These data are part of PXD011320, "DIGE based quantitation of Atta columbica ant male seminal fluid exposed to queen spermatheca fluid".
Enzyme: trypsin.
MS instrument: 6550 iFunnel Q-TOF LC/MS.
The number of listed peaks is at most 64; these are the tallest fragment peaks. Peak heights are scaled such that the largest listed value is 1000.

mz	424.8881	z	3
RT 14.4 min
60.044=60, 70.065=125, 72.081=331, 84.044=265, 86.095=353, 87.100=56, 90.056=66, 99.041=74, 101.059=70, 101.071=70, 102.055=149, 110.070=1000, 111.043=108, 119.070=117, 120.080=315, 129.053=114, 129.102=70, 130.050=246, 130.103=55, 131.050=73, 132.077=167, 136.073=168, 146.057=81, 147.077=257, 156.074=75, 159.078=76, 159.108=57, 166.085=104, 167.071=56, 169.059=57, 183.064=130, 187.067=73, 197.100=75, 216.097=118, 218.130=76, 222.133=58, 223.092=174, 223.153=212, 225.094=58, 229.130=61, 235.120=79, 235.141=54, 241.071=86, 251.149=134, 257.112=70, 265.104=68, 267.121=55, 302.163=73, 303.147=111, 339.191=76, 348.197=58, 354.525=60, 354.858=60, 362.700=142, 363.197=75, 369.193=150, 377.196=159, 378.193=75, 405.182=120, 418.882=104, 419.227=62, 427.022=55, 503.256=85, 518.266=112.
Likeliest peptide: EGVHLPHLSHF
Certainty: less likely, 35%
Not ruled out: other - more likely than not, 65%
Neutral mass: 1271.642 Da
What each peak is: 60.044: Imm-S, 70.065: Imm-P, 72.081: Imm-V, 84.044: Imm-E-H2O, 86.095: Imm-L/I, 87.100: Imm-L/I isotope, 102.055: a1, 110.070: Imm-H, 120.080: Imm-F, 159.078: a2, 166.085: y1, 169.059: b2-H2O, 223.153: internal-HL-CO, 235.120: internal-PH, 251.149: internal-HL, 303.147: y2, 369.193: y6 2+, 405.182: b4-H2O, 418.882: parent-H2O 3+, 503.256: y4, 518.266: b5-H2O